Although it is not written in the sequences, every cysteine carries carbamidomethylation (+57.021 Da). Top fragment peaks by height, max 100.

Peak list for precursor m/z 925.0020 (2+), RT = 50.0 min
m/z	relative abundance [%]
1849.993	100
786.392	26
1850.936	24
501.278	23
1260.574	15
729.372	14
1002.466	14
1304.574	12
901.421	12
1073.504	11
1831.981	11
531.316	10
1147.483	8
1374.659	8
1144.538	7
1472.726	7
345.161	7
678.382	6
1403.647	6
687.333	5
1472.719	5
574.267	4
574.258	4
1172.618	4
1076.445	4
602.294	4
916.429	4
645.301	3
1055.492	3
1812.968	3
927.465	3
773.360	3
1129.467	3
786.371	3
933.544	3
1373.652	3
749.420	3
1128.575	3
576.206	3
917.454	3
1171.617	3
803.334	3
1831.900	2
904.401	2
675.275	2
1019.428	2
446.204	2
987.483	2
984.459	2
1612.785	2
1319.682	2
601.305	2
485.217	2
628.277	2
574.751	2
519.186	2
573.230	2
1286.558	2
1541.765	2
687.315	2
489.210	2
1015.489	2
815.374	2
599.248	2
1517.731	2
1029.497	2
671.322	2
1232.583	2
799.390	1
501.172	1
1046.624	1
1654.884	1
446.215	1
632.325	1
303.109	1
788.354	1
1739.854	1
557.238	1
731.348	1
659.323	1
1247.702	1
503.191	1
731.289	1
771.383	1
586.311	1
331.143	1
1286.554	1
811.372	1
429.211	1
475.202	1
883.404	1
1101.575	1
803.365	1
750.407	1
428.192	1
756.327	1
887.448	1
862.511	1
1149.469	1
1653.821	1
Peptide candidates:
* HSTYLSNIALAFPISSK - 0.90
Elemental formula: C85H133N21O25 | Theoretical neutral mass: 1847.9781 Da | Matched intensity: 8% | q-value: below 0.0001 | Protein: Aromatic hydrocarbon degradation protein (D1632_07930, A0A3M7LC37) | Protein positions: 99-115 | Organism: Chryseobacterium nematophagum | Measured neutral mass: 1847.989 Da
Peak annotations: 531.316 y5, 678.382 y6, 749.420 y7, 862.511 y8, 933.544 y9, 1046.624 y10, 1247.702 y12, 489.210 b4, 602.294 b5, 803.365 b7, 987.483 b9, 1171.617 b11, 586.311 b11²⁺, 671.322 b6-H2O

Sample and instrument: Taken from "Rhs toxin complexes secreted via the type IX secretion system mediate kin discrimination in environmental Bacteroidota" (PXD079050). organism=Chryseobacterium nematophagum. Sample details: material: culture supernatant (secreted proteins); time: overnight culture; extract: TCA precipitation. The digesting enzyme was trypsin. The peptides were measured on timsTOF HT.